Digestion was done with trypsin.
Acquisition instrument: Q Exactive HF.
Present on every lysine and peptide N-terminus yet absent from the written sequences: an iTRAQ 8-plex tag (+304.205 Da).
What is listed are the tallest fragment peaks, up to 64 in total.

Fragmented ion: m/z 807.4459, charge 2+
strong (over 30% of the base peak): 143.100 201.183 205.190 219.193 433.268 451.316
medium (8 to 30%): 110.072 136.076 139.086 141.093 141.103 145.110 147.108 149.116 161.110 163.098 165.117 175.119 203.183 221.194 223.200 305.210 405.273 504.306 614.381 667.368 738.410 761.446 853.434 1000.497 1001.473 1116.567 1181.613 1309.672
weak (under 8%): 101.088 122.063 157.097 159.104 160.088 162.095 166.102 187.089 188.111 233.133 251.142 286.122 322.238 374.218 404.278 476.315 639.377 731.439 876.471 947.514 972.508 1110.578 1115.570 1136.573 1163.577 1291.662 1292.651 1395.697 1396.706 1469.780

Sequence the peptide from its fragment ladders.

The precursor m/z of 807.4459 at charge 2+ translates to a neutral mass of 1612.877 Da.

We read the y series from the C-terminus, starting from water plus a proton (19.018):
y1 451.316: +432.298 = K(+304.21)
y2 614.381: +163.065 = Y
y3 761.446: +147.065 = F
y4 876.471: +115.025 = D
y5 947.514: +71.043 = A
y6 1110.578: +163.064 = Y
y7 1181.613: +71.035 = A
The gap from the last y ion to the whole peptide (MH+) is 432.27, which corresponds to Q with the terminal +304.21

b ladder (N-terminus first), start = proton (1.007):
b1 433.268: +432.261 = Q with the terminal +304.21
b2 504.306: +71.038 = A
b3 667.368: +163.062 = Y
b4 738.410: +71.042 = A
b5 853.434: +115.024 = D
b6 1000.497: +147.063 = F
b7 1163.577: +163.080 = Y
Whole peptide (MH+, less water) minus the last b ion: 432.30 = K(+304.21)

The sequence assigned to this spectrum is QAYADFYK, and its computed mass is 1612.871 Da.

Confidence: very strong
Peak identities: 136.08 (imm Y) | 305.21 (whole tag) | 405.27 (a1) | 433.27 (b1) | 451.32 (y1) | 476.32 (a2) | 504.31 (b2) | 614.38 (y2) | 639.38 (a3) | 667.37 (b3) | 738.41 (b4) | 761.45 (y3) | 853.43 (b5) | 876.47 (y4) | 947.51 (y5) | 972.51 (a6) | 1000.50 (b6) | 1110.58 (y6) | 1163.58 (b7) | 1181.61 (y7)